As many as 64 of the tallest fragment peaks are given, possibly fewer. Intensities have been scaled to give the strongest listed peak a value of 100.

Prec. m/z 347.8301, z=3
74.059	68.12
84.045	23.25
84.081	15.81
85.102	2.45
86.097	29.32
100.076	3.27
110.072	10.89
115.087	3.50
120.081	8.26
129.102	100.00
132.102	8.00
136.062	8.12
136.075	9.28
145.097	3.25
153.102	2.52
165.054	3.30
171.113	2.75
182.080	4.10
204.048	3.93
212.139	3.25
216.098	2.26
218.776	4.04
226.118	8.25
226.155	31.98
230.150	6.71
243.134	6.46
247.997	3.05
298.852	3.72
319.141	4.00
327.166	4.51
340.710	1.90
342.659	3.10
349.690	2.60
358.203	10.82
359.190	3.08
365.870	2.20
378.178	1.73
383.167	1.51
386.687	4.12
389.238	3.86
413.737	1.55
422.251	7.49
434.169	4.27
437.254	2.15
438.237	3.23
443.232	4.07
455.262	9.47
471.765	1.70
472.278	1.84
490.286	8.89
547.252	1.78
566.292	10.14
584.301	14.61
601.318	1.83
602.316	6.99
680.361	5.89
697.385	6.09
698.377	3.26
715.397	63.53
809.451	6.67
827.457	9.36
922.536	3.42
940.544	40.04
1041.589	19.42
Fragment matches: {"y(1) +Y": 182.080, "y(2) +H": 319.141, "y(3) +D": 434.169, "y(4) +L": 547.252, "y(5)^2 +H": 342.659, "y(6)^2 +A": 378.178, "a(2)": 145.097, "imm. L/I": 86.097, "imm. H": 110.072, "imm. Y": 136.075}
First choice: ATNAHLDHY
Match probability: 90%
PTMs: none
Chemical formula: C45H64N14O15
Error: +0.9 ppm
Share of listed intensity explained: 11%
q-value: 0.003
Species: Homo sapiens
Precursor neutral mass: 1040.468 Da

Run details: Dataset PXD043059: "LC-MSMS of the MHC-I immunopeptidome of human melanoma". The sample material stems from Homo sapiens. Conditions of this sample: extract: MHC class I immunoprecipitated peptides. Protease: none. Instrument | orbitrap.